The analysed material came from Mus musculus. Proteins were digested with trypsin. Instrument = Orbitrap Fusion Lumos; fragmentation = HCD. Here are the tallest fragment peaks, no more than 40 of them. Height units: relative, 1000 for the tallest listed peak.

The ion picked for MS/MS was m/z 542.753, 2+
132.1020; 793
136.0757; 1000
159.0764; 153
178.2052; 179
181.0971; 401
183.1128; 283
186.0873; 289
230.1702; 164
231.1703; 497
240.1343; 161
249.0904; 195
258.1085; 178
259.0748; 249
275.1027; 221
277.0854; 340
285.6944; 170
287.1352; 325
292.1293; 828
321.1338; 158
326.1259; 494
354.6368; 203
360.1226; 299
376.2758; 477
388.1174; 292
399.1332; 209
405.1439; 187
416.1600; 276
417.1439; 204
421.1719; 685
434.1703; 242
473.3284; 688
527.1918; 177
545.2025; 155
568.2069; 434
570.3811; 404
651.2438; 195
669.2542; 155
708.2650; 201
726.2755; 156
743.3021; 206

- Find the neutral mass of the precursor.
  1083.491 Da, which is the difference m/z − 1.00728 multiplied by 2.

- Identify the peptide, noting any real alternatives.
  YQEM(+15.99)TGQVL (0.99)

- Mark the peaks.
  132.10 (y1), 231.17 (y2), 292.13 (b2), 421.17 (b3), 568.21 (b4), 669.25 (b5), 726.28 (b6), 275.10 (b2-NH3), 651.24 (b5-H2O), 708.27 (b6-H2O), 287.14 (int. TGQ), 405.14 (int. QEM(+15.99)), 434.17 (int. M(+15.99)TGQ), 136.08 (imm Y)

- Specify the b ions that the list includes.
  b2, b3, b4, b5 and b6.

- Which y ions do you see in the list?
  y1 and y2.

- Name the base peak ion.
  m/z 136.0757: imm Y, the immonium ion of tyrosine.